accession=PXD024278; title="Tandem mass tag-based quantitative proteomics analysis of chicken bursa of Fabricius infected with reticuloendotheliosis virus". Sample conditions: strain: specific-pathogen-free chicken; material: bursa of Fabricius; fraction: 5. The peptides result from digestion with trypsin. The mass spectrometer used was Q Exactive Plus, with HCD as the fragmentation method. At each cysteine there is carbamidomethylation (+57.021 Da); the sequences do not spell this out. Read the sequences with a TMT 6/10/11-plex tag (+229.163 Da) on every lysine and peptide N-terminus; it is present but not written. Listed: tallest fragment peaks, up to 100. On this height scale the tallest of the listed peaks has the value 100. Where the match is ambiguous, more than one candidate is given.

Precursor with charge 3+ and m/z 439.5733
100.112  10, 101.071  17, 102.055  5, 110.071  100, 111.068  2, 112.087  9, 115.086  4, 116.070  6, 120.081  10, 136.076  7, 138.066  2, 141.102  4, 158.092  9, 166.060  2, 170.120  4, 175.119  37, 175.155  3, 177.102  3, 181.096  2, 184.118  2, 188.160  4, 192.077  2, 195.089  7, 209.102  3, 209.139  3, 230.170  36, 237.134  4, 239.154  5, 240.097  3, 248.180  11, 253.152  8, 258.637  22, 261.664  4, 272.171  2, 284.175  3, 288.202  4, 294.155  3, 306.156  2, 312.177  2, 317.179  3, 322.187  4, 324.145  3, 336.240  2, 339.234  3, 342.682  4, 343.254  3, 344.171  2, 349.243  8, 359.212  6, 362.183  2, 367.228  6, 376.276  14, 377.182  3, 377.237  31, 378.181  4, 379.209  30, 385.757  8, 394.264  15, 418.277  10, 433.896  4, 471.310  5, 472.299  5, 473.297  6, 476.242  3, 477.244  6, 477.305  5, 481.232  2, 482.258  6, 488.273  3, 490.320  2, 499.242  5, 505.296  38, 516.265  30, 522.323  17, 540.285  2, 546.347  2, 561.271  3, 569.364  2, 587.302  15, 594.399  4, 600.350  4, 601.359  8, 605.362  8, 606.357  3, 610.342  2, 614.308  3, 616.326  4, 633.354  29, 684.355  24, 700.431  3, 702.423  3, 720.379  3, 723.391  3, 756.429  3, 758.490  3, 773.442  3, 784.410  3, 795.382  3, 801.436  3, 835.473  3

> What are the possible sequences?
FQQPAHGFR
Assignment confidence: 99%
Close rivals: none

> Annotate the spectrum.
175.119: y1 +R
322.187: y2 +F
379.209: y3 +G
516.265: y4 +H
258.637: y4++
587.302: y5 +A
294.155: y5++
684.355: y6 +P
342.682: y6++
377.237: b1 +F
505.296: b2 +Q
633.354: b3 +Q
801.436: b5 +PA
158.092: y1-NH3
362.183: y3-NH3
499.242: y4-NH3
795.382: y7-NH3
488.273: b2-NH3
616.326: b3-NH3
784.410: b5-NH3
349.243: a1
477.305: a2
605.362: a3
433.896: p-NH3+++
195.089: int HG
209.102: int AH
306.156: int PAH
101.071: imm. Q
110.071: imm. H
112.087: imm. R-NH3
120.081: imm. F
230.170: cleaved tag

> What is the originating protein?
RING-type E3 ubiquitin transferase (MUL1L, A0A8V0YSN4), residues 241 to 249.

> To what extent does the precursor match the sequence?
The error is -0.6 ppm relative to the theoretical m/z of 439.5736.

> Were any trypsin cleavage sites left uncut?
None.

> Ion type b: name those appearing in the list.
b1, b2, b3 and b5.